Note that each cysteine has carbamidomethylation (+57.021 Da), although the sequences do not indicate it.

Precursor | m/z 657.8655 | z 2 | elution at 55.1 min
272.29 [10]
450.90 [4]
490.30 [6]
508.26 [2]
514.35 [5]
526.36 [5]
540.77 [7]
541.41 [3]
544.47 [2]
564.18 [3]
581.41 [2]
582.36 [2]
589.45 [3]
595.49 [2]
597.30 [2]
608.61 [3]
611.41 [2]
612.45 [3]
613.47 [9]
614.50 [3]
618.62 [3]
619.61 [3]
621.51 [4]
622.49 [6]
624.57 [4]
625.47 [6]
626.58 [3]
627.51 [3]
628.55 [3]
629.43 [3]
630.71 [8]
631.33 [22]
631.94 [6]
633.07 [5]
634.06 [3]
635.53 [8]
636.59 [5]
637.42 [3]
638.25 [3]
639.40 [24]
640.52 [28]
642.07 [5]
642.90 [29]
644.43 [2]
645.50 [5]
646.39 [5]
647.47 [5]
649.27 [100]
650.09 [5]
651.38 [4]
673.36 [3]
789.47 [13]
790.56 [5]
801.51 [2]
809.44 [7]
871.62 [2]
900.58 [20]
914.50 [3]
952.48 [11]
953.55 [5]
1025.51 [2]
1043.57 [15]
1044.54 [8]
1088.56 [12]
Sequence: AYKYFKIEPR [99%]
Modified residues: none
Elemental formula: C64H95N15O15
Theoretical neutral mass: 1313.7132 Da
Precursor error: +2.5 ppm
Share of listed intensity explained: 43%
Backbone bonds with an ion: 7 of 9
Measured neutral mass: 1313.716 Da
Residues the ladder does not order: A1-Y2, P9-R10
Identified fragments: 272.29 [y2], 514.35 [y4], 789.47 [y6], 952.48 [y7], 540.77 [y8^2], 526.36 [b4], 673.36 [b5], 801.51 [b6], 914.50 [b7], 1043.57 [b8], 625.47 [y5-17], 613.47 [y9-18^2], 508.26 [b4-18], 1025.51 [b8-18], 649.27 [p-18^2], 626.58 [y5-17+i], 790.56 [y6+i], 953.55 [y7+i], 1044.54 [b8+i]

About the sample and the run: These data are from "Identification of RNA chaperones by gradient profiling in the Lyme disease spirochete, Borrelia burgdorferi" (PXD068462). The sample under study is from Borreliella burgdorferi. Experimental condition: run type: fraction series; strain: B31-5A4; material: cell lysate; medium: BSK-II medium; extract: glycerol gradient 10-40% fraction; fraction: fraction 1. Proteolysis: trypsin. Fragmentation: CID; instrument: LTQ Orbitrap Velos. Low-resolution MS/MS; allow 0.5 m/z on fragment masses.